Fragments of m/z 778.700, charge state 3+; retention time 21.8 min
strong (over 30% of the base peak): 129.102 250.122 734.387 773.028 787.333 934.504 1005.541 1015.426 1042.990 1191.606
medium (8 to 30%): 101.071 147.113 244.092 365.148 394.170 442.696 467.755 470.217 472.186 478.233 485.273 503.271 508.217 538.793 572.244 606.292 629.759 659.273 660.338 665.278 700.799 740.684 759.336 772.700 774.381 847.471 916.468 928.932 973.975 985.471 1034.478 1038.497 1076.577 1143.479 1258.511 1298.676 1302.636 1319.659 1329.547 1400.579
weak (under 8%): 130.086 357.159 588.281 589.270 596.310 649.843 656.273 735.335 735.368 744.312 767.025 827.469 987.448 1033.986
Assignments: 147.113 = y_1, 250.122 = y_2, 365.148 = y_3, 478.233 = y_4, 606.292 = y_5, 734.387 = y_6, 847.471 = y_7, 934.504 = y_8, 467.755 = y_8(2+), 1005.541 = y_9, 503.271 = y_9(2+), 1076.577 = y_10, 538.793 = y_10(2+), 1191.606 = y_11, 596.310 = y_11(2+), 1319.659 = y_12, 660.338 = y_12(2+), 774.381 = y_14(2+), 916.468 = y_16(2+), 973.975 = y_17(2+), 1038.497 = y_18(2+), 740.684 = y_20(3+), 659.273 = b_7, 787.333 = b_8, 394.170 = b_8(2+), 442.696 = b_9(2+), 1015.426 = b_10, 508.217 = b_10(2+), 1143.479 = b_11, 572.244 = b_11(2+), 1258.511 = b_12, 629.759 = b_12(2+), 1329.547 = b_13, 665.278 = b_13(2+), 1400.579 = b_14, 700.799 = b_14(2+), 744.312 = b_15(2+), 928.932 = b_18(2+), 985.471 = b_19(2+), 1042.990 = b_20(2+), 129.102 = y_1-18, 130.086 = y_1-17, 588.281 = y_5-18, 589.270 = y_5-17, 1302.636 = y_12-17, 656.273 = b_13-18(2+), 1033.986 = b_20-18(2+), 1034.478 = b_20-17(2+), 759.336 = a_8, 772.700 = p-18(3+), 773.028 = p-17(3+), 244.092 = internal QD, 357.159 = internal QPM, 472.186 = internal PMQD, 485.273 = internal KQLD, 101.071 = Q immonium
Potential peptides:
1. GGGSEDRQPMQDAASLKQLDCK - very high
Molecular formula: C93H156N30O36S2
Share of listed intensity explained: 93%
Species: Akkermansia muciniphila
Order taken from the database: G3-S4

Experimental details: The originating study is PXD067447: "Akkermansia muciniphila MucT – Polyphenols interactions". Species of origin: Akkermansia muciniphila ATCC BAA-835. Recorded for this sample: strain: MucT (ATCC BAA-835); material: cells; medium: basal medium; treatment: vehicle control; time: 12 h. Digestion of the proteins employed trypsin. Mass spectrometer: Orbitrap Exploris 480. Fragmentation method: HCD.